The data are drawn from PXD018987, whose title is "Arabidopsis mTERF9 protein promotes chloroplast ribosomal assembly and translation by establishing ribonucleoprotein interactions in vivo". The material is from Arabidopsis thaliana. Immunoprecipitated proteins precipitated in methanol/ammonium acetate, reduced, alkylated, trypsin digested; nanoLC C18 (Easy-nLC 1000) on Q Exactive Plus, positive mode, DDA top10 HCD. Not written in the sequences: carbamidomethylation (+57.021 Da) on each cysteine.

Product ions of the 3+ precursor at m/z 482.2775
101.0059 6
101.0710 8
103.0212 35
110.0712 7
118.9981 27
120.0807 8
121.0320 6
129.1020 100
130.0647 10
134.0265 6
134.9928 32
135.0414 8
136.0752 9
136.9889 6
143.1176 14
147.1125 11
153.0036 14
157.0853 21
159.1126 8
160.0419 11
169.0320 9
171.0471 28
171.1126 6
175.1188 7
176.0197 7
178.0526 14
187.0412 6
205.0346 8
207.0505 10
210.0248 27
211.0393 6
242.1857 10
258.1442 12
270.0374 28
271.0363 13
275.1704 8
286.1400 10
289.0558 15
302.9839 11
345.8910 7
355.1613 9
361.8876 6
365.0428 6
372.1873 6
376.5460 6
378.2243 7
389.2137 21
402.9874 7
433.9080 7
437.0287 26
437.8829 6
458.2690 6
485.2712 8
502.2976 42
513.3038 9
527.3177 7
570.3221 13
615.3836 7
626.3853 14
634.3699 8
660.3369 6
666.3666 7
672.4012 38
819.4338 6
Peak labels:
147.1125: y1
275.1704: y2
389.2137: y3
502.2976: y4
615.3836: y5
672.4012: y6
819.4338: y7
666.3666: y12++
242.1857: b2
527.3177: b5
626.3853: b6
129.1020: y1-H2O
258.1442: y2-NH3
372.1873: y3-NH3
485.2712: y4-NH3
634.3699: y12-CH4SO++
286.1400: int LGD
101.0710: Imm-Q
Putative peptide: IKLGDVM(+15.99)GILNQK [very high]
Modified residues: oxidation on M7; Elemental formula: C63H113N17O19S; Mass error: -0.9 ppm; Matched intensity: 37%; Backbone bonds with an ion: 10 of 12; Source protein: Large ribosomal subunit protein bL19cz (At4g17560, Q8W463); Position in protein: 109-121; Precursor neutral mass: 1443.811 Da; Order not fixed by the main ion series: L3-D5